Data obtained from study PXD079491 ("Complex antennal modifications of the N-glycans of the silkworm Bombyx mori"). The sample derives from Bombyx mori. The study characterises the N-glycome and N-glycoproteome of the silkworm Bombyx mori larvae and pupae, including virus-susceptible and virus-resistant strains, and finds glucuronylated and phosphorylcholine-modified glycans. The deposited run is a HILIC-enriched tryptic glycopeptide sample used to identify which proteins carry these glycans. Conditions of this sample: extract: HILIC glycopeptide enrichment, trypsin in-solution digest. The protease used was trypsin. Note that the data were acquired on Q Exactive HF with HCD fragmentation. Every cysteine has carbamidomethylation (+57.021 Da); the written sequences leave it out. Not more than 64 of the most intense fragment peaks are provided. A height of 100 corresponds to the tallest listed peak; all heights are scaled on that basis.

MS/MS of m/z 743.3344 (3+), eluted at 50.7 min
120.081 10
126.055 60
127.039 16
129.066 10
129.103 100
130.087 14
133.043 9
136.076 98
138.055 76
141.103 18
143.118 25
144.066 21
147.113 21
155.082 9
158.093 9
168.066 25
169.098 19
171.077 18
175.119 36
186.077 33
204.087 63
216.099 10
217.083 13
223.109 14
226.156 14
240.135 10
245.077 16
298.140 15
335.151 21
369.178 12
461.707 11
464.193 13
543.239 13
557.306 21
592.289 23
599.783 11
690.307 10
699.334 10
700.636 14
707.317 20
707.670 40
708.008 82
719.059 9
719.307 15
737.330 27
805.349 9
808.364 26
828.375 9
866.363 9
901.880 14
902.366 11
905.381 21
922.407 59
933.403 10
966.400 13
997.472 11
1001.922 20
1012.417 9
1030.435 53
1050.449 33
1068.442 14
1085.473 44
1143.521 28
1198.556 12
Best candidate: KPAEASDESDLYNTDKECR (0.99)
Modifications: only the fixed ones | Molecular formula: C90H142N26O38S | Calculated mass: 2226.9699 Da | Mass error: +5.1 ppm | Explained intensity: 52% | Source protein: E3 SUMO-protein ligase RanBP2 (A0A8R2M252) | Protein's organism: Bombyx mori | Measured neutral mass: 2226.981 Da
Fragment assignments:
120.081 10 unassigned
126.055 60 unassigned
127.039 16 unassigned
129.066 10 unassigned
129.103 100 unassigned
130.087 14 unassigned
133.043 9 Imm-C(cam)
136.076 98 Imm-Y
138.055 76 unassigned
141.103 18 int PA-CO
143.118 25 unassigned
144.066 21 unassigned
147.113 21 unassigned
155.082 9 unassigned
158.093 9 y1-NH3+
168.066 25 unassigned
169.098 19 int PA
171.077 18 unassigned
175.119 36 y1+
186.077 33 unassigned
204.087 63 unassigned
216.099 10 int NT
217.083 13 int ES
223.109 14 unassigned
226.156 14 b2+
240.135 10 b5-H2O++
245.077 16 int DE
298.140 15 int PAE
335.151 21 y2+
369.178 12 int PAEA
461.707 11 y7++
464.193 13 y3+
543.239 13 y8++
557.306 21 unassigned
592.289 23 y4+
599.783 11 y9++
690.307 10 unassigned
699.334 10 b7+
700.636 14 y18+++
707.317 20 y5+
707.670 40 unassigned
708.008 82 unassigned
719.059 9 unassigned
719.307 15 unassigned
737.330 27 p-H2O+++
805.349 9 unassigned
808.364 26 y6+
828.375 9 b8+
866.363 9 y14++
901.880 14 y15++
902.366 11 unassigned
905.381 21 y7-NH3+
922.407 59 y7+
933.403 10 unassigned
966.400 13 y16++
997.472 11 unassigned
1001.922 20 y17++
1012.417 9 b10-H2O+
1030.435 53 b10+
1050.449 33 y18++
1068.442 14 y8-NH3+
1085.473 44 y8+
1143.521 28 b11+
1198.556 12 y9+